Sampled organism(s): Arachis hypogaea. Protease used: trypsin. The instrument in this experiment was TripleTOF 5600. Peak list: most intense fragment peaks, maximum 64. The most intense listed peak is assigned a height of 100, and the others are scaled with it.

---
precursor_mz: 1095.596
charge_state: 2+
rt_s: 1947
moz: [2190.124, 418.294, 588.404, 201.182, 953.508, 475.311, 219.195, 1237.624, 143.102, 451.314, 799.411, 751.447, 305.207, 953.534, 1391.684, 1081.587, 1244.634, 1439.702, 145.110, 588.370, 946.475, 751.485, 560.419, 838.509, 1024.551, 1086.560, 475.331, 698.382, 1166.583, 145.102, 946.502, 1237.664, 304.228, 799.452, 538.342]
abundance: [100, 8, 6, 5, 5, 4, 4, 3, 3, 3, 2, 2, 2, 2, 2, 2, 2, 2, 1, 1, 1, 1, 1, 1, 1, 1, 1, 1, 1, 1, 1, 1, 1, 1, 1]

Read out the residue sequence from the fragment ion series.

The 2+ precursor ion, m/z 1095.596, has neutral mass 2189.177 Da.

The y-ion series, read from the C-terminus, with a start of 19.018 (water plus a proton):
y1 451.314: +432.296 = K(+304.21)
y2 538.342: +87.028 = S
y3 698.382: +160.040 = C(+57.02)
y5 946.502: +248.120 = tentatively F + T, order unknown
y7 1166.583: +220.081 = tentatively G + Y, order unknown
y8 1237.624: +71.041 = A
y10 1439.702: +202.078 = tentatively A + M, or D + S, or T + T, order unknown
What remains between the final y ion and the whole peptide (MH+)? 750.48 = a gap, left open

b series (read from the N-terminus; start 1.007, a proton):
b1 418.294: +417.287 = L/I with the terminal +304.21
b2 475.311: +57.017 = G
b3 588.404: +113.093 = L/I
b5 838.509: +250.105 = tentatively S + Y, order unknown
b6 953.534: +115.025 = D
b7 1024.551: +71.017 = A
b8 1081.587: +57.036 = G
b9 1244.634: +163.047 = Y

Given the precursor mass, the b ion at 588.404 and the y ion at 1439.702 break bonds that are 163.09 apart: Y
Given the precursor mass, the b ion at 838.509 and the y ion at 1439.702 break bonds that are 87.02 apart: S

Together the steps give [iTRAQ8plex]-LGLYSDAGY{248.120}C[Carbamidomethyl]SK[iTRAQ8plex], with each open stretch written as its mass. L stands for leucine or isoleucine, which have the same mass.

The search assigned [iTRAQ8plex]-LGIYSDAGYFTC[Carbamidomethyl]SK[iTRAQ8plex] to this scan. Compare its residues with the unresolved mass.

Gap 248.120 -> FT (248.116)
Whole peptide: calculated 2189.129 Da, measured 2189.177.

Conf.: almost certain, 99%
Peak labels: b1 at 418.294, y1 at 451.314, b2 at 475.311, y2 at 538.342, b3 at 588.404, y3 at 698.382, b5 at 838.509, y5 at 946.502, b6 at 953.534, b7 at 1024.551, b8 at 1081.587, parent-H2O 2+ at 1086.560, y7 at 1166.583, y8 at 1237.624, b9 at 1244.634, y10 at 1439.702